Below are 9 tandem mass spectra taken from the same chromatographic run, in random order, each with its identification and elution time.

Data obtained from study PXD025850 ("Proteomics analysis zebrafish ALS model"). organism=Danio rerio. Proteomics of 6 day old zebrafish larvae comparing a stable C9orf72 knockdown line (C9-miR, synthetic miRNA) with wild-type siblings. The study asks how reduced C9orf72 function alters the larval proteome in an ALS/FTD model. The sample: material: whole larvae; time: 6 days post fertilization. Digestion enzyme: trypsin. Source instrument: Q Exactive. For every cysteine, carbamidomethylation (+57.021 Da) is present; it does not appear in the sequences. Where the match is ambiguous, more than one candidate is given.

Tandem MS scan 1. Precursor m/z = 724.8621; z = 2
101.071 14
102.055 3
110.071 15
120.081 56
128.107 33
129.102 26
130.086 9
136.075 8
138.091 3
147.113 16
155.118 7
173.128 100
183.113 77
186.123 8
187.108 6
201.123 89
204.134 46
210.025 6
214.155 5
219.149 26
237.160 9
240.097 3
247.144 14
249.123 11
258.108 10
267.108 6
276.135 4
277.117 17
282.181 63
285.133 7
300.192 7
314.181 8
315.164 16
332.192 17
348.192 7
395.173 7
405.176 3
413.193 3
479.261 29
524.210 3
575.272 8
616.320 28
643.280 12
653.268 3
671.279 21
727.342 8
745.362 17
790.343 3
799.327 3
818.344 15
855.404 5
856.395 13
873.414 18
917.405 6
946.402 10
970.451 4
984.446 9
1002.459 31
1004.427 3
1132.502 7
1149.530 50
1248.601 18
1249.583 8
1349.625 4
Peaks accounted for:
  101.071 Imm-Q
  102.055 Imm-E
  110.071 Imm-H
  120.081 Imm-F
  129.102 y1-H2O
  130.086 y1-NH3
  147.113 y1
  173.128 a2
  183.113 b2-H2O
  186.123 y2-H2O
  187.108 y2-NH3
  201.123 b2
  204.134 y2
  219.149 int. VF-CO
  240.097 int. EQ-H2O
  247.144 int. VF
  249.123 int. FE-CO
  258.108 int. EQ
  267.108 int. EH
  276.135 int. FQ
  277.117 int. FE
  282.181 b3-H2O
  285.133 int. HF
  300.192 b3
  314.181 y3-H2O
  315.164 y3-NH3
  332.192 y3
  348.192 int. TVF
  405.176 int. FEQ
  413.193 int. HFQ
  479.261 y4
  524.210 int. EQEH
  575.272 y9^2
  616.320 y5
  727.342 y6-H2O
  745.362 y6
  855.404 y7-H2O
  856.395 y7-NH3
  873.414 y7
  970.451 b8
  984.446 y8-H2O
  1002.459 y8
  1132.502 y9-NH3
  1149.530 y9
  1248.601 y10
Plausible peptides:
1. VTVFEQEHFQGK (confidence 99%)
Eluted at 62.2 min

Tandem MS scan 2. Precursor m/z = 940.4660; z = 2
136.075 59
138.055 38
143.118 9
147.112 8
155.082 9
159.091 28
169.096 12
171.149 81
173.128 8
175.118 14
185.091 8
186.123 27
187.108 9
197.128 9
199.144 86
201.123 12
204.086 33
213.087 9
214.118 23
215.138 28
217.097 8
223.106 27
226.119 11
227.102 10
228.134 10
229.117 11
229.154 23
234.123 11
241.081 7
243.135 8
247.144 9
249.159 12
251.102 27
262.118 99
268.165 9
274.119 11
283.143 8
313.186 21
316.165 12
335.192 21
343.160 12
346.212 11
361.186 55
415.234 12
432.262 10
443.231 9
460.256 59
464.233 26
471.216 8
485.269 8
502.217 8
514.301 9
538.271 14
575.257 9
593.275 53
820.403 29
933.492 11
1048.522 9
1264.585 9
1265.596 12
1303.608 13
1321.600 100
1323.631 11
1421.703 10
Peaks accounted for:
  147.112 y1
  171.149 a2
  199.144 b2
  335.192 y3
  343.160 int. DIN
  346.212 b3
  361.186 int. VFN
  432.262 a4
  443.231 b4-NH3
  460.256 b4
  464.233 y4
  593.275 y5
  820.403 y7
  933.492 y8
  1048.522 y9
  1264.585 y11
  1265.596 y11+i
  1303.608 y12-H2O
  1321.600 y12
Plausible peptides:
1. VVFNVGTDDINIEETSK (confidence 99%)
Eluted at 88.2 min

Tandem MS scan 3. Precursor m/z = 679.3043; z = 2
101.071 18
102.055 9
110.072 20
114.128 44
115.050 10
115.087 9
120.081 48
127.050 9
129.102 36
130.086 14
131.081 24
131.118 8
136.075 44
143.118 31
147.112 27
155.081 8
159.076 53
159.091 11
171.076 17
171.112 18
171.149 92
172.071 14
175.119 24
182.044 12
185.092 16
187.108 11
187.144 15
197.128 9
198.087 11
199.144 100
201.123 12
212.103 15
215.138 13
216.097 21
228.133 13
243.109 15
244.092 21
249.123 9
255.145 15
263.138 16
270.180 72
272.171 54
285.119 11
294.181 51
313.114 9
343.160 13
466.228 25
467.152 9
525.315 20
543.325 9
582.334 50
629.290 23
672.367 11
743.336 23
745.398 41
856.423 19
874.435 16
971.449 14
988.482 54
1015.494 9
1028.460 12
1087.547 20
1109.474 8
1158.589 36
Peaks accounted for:
  120.081 Imm-F
  129.102 y1-H2O
  130.086 y1-NH3
  131.081 a2
  136.075 Imm-Y
  147.112 y1
  159.076 b2
  198.087 b3-H2O
  216.097 b3
  294.181 y2
  313.114 b4-NH3
  343.160 int. DLN
  466.228 y4
  629.290 y5
  743.336 y6
  856.423 y7
  971.449 y8
  1028.460 y9
Plausible peptides:
1. TGGNGDLNYGDFK (confidence 99%)
Likely co-fragmented peptide: VVAVNEYGPGVPR, 2+, precursor 678.87. Ions: y1 175.119, b2 199.144, b3 270.180, y2 272.171, y5 525.315, y6 582.334, y7 745.398, y8 874.435, y9 988.482, y10 1087.547, y11 1158.589
Eluted at 64.3 min

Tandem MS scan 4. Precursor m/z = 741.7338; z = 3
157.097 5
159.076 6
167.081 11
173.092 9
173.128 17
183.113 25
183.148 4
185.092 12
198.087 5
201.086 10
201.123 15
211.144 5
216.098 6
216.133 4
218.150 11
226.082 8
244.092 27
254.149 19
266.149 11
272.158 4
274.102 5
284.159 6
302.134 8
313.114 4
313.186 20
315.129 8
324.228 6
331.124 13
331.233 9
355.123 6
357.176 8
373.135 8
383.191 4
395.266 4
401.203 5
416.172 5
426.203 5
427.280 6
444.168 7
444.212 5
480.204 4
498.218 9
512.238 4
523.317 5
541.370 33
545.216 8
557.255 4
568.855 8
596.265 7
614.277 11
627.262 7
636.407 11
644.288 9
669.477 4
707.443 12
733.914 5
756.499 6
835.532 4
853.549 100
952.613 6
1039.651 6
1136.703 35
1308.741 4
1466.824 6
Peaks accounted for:
  157.097 int. PS-CO
  159.076 int. GT
  167.081 int. PS-H2O
  173.092 int. TA
  173.128 a2
  183.113 b2-H2O
  183.148 int. PI-CO
  185.092 int. PS
  198.087 int. GTG-H2O
  201.086 int. AE
  201.123 b2
  211.144 int. PI
  216.098 int. GTG
  216.133 int. SK
  218.150 y2
  226.082 int. EN-H2O
  244.092 int. EN
  254.149 b3-H2O
  266.149 int. PSV-H2O
  272.158 b3
  274.102 int. TGD
  284.159 int. PSV
  302.134 int. TAE
  313.186 int. PSK
  315.129 int. AEN
  324.228 int. PIL
  331.124 int. GTGD
  331.233 y3
  355.123 int. ENE-H2O
  357.176 int. NEI
  373.135 int. ENE
  383.191 b4-H2O
  395.266 int. PILA
  401.203 b4
  427.280 y8^2
  498.218 b5-NH3
  541.370 y5
  568.855 y11^2
  627.262 b6-NH3
  636.407 int. PSKPIL
  644.288 b6
  733.914 y15^2
  756.499 y7
  835.532 y8-H2O
  853.549 y8
  952.613 y9
  1039.651 y10
  1136.703 y11
  1308.741 y13
  1466.824 y15
Plausible peptides:
1. VTAENEIGTGDPSVPSKPILAK (confidence 99%)
Eluted at 71.4 min

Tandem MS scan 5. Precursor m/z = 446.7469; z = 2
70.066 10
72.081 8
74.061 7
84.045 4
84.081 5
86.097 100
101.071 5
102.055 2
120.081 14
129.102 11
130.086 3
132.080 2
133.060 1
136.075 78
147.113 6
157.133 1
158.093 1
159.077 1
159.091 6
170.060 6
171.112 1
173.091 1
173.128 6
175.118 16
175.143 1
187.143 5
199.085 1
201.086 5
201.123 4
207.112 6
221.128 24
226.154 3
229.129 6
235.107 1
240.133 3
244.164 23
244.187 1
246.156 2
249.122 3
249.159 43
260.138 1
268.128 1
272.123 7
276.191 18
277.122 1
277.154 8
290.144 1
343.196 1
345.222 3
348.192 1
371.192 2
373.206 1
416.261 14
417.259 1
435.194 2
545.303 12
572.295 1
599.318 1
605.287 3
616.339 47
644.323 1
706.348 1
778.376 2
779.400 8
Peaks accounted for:
  72.081 Imm-V
  84.045 Imm-E-H2O
  86.097 Imm-L/I
  102.055 Imm-E
  136.075 Imm-Y
  158.093 y1-NH3
  171.112 int. AV
  173.091 int. AE-CO
  175.118 y1
  201.086 int. AE
  207.112 int. YA-CO
  229.129 y2-NH3
  235.107 int. YA
  246.156 y2
  249.159 a2
  272.123 int. AEA
  277.154 b2
  345.222 y3
  348.192 b3
  371.192 int. AEAV
  416.261 y4
  545.303 y5
  599.318 y6-NH3
  616.339 y6
  779.400 y7
Plausible peptides:
1. LYAEAVAR (confidence 99%)
Eluted at 47.4 min

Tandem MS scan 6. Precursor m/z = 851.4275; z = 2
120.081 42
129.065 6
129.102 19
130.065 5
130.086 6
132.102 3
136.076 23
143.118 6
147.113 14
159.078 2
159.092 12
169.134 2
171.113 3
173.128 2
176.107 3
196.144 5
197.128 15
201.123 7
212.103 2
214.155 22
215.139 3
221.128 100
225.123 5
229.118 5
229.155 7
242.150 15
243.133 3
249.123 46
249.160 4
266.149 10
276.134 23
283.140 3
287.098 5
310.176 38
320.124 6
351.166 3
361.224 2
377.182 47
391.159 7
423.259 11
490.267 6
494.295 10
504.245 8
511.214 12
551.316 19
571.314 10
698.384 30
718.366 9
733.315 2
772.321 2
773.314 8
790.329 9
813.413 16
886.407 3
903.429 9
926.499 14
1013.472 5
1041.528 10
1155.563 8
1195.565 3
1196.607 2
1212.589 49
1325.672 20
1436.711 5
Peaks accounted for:
  120.081 Imm-F
  129.065 int. GA
  129.102 y1-H2O
  130.086 y1-NH3
  136.076 Imm-Y
  143.118 int. IG-CO
  147.113 y1
  171.113 int. IG
  201.123 int. DL-CO
  214.155 int. QI-CO
  221.128 a2
  229.118 int. DL
  242.150 int. QI
  249.123 b2
  276.134 int. FQ
  287.098 int. GND
  310.176 y2
  320.124 int. DFG
  377.182 b3
  391.159 int. DFGA
  423.259 y3
  490.267 b4
  494.295 y4
  551.316 y5
  698.384 y6
  718.366 y13-H2O^2
  813.413 y7
  926.499 y8
  1041.528 y9
  1155.563 y10
  1195.565 y11-NH3
  1212.589 y11
  1325.672 y12
  1436.711 y13-NH3
Plausible peptides:
1. TFQIGNDLDFGAIYK (confidence 99%)
Eluted at 106.2 min

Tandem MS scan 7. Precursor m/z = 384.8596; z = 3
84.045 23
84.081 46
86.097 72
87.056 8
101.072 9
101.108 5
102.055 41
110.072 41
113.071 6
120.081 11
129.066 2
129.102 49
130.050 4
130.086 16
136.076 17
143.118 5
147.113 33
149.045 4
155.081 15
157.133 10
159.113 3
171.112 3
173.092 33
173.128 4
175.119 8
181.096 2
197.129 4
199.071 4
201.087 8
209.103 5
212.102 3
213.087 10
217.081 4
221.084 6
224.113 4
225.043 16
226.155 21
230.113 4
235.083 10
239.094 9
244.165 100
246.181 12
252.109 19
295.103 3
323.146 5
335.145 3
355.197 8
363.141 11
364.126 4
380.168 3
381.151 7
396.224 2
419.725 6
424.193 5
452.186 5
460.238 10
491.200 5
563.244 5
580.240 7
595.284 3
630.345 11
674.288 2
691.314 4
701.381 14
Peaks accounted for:
  84.045 Imm-E-H2O
  84.081 Imm-K-NH3
  86.097 Imm-L/I
  87.056 Imm-N
  101.072 int. AG-CO
  101.108 Imm-K
  102.055 Imm-E
  110.072 Imm-H
  129.066 int. AG
  129.102 y1-H2O
  130.086 y1-NH3
  143.118 int. GL-CO
  147.113 y1
  171.112 int. GL
  173.092 a2
  199.071 int. SE-H2O
  201.087 b2
  209.103 int. HA
  217.081 int. SE
  224.113 int. NH-CO
  226.155 y2-H2O
  244.165 y2
  252.109 int. NH
  323.146 int. NHA
  355.197 y3-H2O
  363.141 int. ENH-H2O
  380.168 int. NHAG
  381.151 int. ENH
  419.725 y8^2
  424.193 a4
  452.186 b4
  460.238 y4
  580.240 b6
  630.345 y6
  701.381 y7
Plausible peptides:
1. AENHAGLSEPK (confidence 99%)
Eluted at 33.4 min

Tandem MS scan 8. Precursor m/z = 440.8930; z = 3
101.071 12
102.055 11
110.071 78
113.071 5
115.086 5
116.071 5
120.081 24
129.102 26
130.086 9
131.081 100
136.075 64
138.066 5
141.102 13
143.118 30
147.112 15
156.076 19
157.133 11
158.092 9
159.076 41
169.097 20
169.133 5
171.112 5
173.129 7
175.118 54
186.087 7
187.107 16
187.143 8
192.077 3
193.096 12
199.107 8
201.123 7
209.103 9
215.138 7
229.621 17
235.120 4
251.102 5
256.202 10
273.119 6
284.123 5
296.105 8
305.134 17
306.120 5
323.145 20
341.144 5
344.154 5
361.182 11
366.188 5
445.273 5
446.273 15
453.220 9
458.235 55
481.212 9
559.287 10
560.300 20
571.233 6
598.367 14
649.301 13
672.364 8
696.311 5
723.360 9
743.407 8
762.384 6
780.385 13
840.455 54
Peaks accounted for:
  110.071 Imm-H
  131.081 a2
  141.102 int. PA-CO
  158.092 y1-NH3
  159.076 b2
  169.097 int. PA
  171.112 int. TP-CO
  175.118 y1
  186.087 int. AN
  187.143 int. IT-CO
  199.107 int. TP
  209.103 int. AH
  215.138 int. IT
  229.621 y4^2
  235.120 int. HP
  273.119 b3
  284.123 int. PAD
  323.145 int. NAH
  344.154 b4
  361.182 y3
  453.220 a5
  458.235 y4
  481.212 b5
  559.287 y5
  649.301 b7
  672.364 y6
  743.407 y7
  762.384 b8
  840.455 y8
Plausible peptides:
1. SANAHPAITPADR (confidence 99%)
Eluted at 39.4 min

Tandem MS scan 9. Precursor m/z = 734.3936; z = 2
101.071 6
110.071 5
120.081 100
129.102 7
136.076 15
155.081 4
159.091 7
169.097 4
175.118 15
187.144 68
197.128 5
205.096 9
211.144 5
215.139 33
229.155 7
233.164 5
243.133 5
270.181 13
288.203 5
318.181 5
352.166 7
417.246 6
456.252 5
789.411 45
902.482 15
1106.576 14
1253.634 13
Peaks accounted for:
  120.081 Imm-F
  175.118 y1
  187.144 a2
  197.128 b2-H2O
  205.096 int. FG
  215.139 b2
  243.133 int. EL
  288.203 y2
  318.181 int. LFG
  352.166 int. FGF
  417.246 y3
  789.411 y7
  902.482 y8
  1106.576 y10
  1253.634 y11
Plausible peptides:
1. TLFGFIGSIDELR (confidence 99%)
Eluted at 123.8 min